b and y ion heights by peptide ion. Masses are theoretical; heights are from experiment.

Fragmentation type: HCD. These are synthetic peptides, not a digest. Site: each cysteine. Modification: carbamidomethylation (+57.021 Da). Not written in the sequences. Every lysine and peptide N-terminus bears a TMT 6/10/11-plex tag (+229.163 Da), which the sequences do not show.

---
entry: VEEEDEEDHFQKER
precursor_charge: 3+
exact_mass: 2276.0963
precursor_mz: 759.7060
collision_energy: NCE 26
ions:
  175.119: 10  # y1
  537.306: 100  # y6^2+
  594.820: 10  # y7^2+
  659.341: 10  # y8^2+
  723.862: 29  # y9^2+
  781.376: 5  # y10^2+
  831.393: 19  # b5
  910.418: 5  # y12^2+
  974.940: 10  # y13^2+
  1052.000: 14  # b13^2+
  1204.505: 33  # b8

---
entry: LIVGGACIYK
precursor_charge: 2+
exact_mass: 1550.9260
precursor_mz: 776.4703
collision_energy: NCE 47
ions:
  343.254: 100  # b1
  376.276: 26  # y1
  456.338: 44  # b2
  539.339: 20  # y2
  555.407: 11  # b3
  612.428: 6  # b4
  652.423: 4  # y3
  669.450: 11  # b5
  740.487: 7  # b6
  812.454: 3  # y4
  900.517: 5  # b7
  940.512: 1  # y6
  997.534: 3  # y7
  1096.602: 2  # y8

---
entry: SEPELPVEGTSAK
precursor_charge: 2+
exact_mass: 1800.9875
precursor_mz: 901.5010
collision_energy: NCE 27
ions:
  317.202: 17  # b1
  376.276: 25  # y1
  446.245: 100  # b2
  447.313: 8  # y2
  534.345: 8  # y3
  672.340: 33  # b4
  692.414: 25  # y5
  785.424: 42  # b5
  821.457: 8  # y6
  1017.578: 42  # y8
  1356.757: 17  # y11

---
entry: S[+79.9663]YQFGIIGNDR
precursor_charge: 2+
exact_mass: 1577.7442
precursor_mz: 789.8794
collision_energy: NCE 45
ions:
  175.119: 100  # y1
  290.146: 9  # y2
  397.169: 14  # b1
  404.189: 4  # y3
  446.238: 3  # y8^2+
  461.210: 16  # y4
  574.294: 12  # y5
  687.378: 3  # y6
  688.290: 5  # b3
  744.400: 10  # y7
  835.359: 2  # b4
  891.468: 8  # y8
  1019.527: 3  # y9
  1182.590: 4  # y10

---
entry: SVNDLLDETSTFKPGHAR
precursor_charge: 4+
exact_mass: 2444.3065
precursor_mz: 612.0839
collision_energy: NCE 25
ions:
  175.119: 4  # y1
  246.156: 1  # y2
  269.148: 4  # y5^2+
  416.271: 3  # b2
  440.236: 1  # y4
  444.252: 2  # y10^3+
  447.777: 5  # y6^2+
  487.267: 1  # y11^3+
  521.311: 11  # y7^2+
  525.609: 5  # y12^3+
  530.314: 5  # b3
  537.289: 15  # y5
  563.304: 7  # y13^3+
  571.835: 13  # y8^2+
  615.351: 42  # y9^2+
  645.341: 61  # b4
  665.875: 42  # y10^2+
  730.396: 31  # y11^2+
  758.425: 60  # b5
  787.910: 100  # y12^2+
  844.452: 42  # y13^2+
  871.509: 15  # b6
  955.020: 3  # b13^2+
  958.507: 3  # y15^2+
  986.536: 8  # b7
  1115.578: 3  # b8

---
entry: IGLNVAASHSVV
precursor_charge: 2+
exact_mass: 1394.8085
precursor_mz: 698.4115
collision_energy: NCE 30
ions:
  343.254: 4  # b1
  441.246: 9  # y4
  513.360: 2  # b3
  528.278: 6  # y5
  546.822: 32  # b9^2+
  590.338: 100  # b10^2+
  599.315: 2  # y6
  627.403: 5  # b4
  639.872: 32  # b11^2+
  726.471: 7  # b5
  797.508: 9  # b6
  868.545: 16  # b7
  955.577: 24  # b8
  1053.569: 1  # y11
  1092.636: 1  # b9

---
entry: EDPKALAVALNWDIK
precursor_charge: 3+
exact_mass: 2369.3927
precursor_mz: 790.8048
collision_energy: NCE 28
ions:
  376.276: 6  # y1
  474.240: 18  # b2
  489.360: 10  # y2
  500.297: 2  # b5^2+
  556.839: 5  # b6^2+
  592.358: 9  # b7^2+
  604.387: 7  # y3
  641.892: 15  # b8^2+
  677.411: 18  # b9^2+
  733.953: 16  # b10^2+
  790.466: 100  # y4
  790.974: 32  # b11^2+
  884.014: 3  # b12^2+
  904.509: 7  # y5
  941.527: 10  # b13^2+
  949.087: 16  # y13^2+
  998.069: 3  # b14^2+
  1017.593: 3  # y6
  1088.630: 3  # y7
  1187.699: 1  # y8

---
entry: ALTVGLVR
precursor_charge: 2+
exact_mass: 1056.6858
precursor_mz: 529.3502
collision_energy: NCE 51
ions:
  175.119: 100  # y1
  274.187: 10  # y2
  301.207: 67  # b1
  387.271: 4  # y3
  414.291: 58  # b2
  444.293: 10  # y4
  515.339: 94  # b3
  543.361: 6  # y5
  614.407: 28  # b4
  644.409: 5  # y6
  671.429: 62  # b5
  757.493: 5  # y7
  784.513: 3  # b6

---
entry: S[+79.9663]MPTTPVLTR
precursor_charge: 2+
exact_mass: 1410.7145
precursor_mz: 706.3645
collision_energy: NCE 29
ions:
  175.119: 46  # y1
  276.167: 10  # y2
  389.251: 11  # y3
  397.169: 64  # b1
  442.764: 4  # y8^2+
  528.209: 9  # b2
  585.372: 33  # y5
  686.420: 8  # y6
  787.467: 6  # y7
  827.357: 8  # b5
  884.520: 100  # y8
  1015.560: 53  # y9
  1023.478: 8  # b7
  1136.562: 5  # b8
  1237.610: 4  # b9

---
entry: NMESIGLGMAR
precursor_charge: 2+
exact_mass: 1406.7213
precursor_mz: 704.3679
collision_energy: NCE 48
ions:
  175.119: 100  # y1
  246.156: 15  # y2
  344.213: 87  # b1
  377.197: 6  # y3
  434.218: 12  # y4
  475.254: 34  # b2
  547.302: 7  # y5
  604.296: 64  # b3
  691.328: 66  # b4
  717.408: 6  # y7
  804.412: 22  # b5
  861.434: 38  # b6
  933.482: 4  # y9
  974.518: 3  # b7
  1031.539: 4  # b8
  1064.523: 2  # y10